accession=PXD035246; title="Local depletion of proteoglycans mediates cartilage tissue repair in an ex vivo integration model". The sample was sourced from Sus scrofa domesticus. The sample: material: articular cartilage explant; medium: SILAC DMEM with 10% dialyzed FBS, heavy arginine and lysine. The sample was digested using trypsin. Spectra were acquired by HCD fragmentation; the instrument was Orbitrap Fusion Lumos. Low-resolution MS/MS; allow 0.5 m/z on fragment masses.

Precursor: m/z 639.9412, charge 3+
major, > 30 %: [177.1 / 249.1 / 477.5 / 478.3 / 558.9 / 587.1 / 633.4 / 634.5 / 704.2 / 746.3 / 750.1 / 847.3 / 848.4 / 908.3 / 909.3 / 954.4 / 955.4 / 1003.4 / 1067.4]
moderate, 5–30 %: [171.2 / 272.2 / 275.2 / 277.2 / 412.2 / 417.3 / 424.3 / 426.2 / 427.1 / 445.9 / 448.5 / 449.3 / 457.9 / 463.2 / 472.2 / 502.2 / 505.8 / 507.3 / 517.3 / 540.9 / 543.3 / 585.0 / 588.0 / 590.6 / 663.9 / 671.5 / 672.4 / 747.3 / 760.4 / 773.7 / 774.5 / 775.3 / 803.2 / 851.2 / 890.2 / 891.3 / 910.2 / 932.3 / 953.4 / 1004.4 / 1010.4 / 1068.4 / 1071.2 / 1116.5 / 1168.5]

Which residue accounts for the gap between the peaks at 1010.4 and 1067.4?
Subtraction gives 57.0, which matches the residue mass of glycine (G) (57.0).

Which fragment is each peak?
275.2 y2 +KK
633.4 y5 +NED
746.3 y6 +L
847.3 y7 +T
424.3 y7^2+
1010.4 y8 +Y
505.8 y8^2+
1067.4 y9 +G
1168.5 y10 +T
585.0 y10^2+
891.3 y14^2+
587.1 b4
750.1 b5 +Y
851.2 b6 +T
426.2 b6^2+
908.3 b7 +G
1071.2 b8 +Y
890.2 b7-18
588.0 b4 isotope
747.3 y6 isotope
848.4 y7 isotope
909.3 b7 isotope
1068.4 y9 isotope

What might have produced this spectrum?
HC(+57.02)EC(+57.02)YTGYTLNEDKK - 99%

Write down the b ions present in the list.
b4, b5, b6, b7 and b8.

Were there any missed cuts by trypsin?
The enzyme failed to cut after K14, giving a count of 1.

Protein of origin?
Matrilin-3 (A0A8D1X8N0), residues 442 to 456 (not unique: other genes encoding it, 13).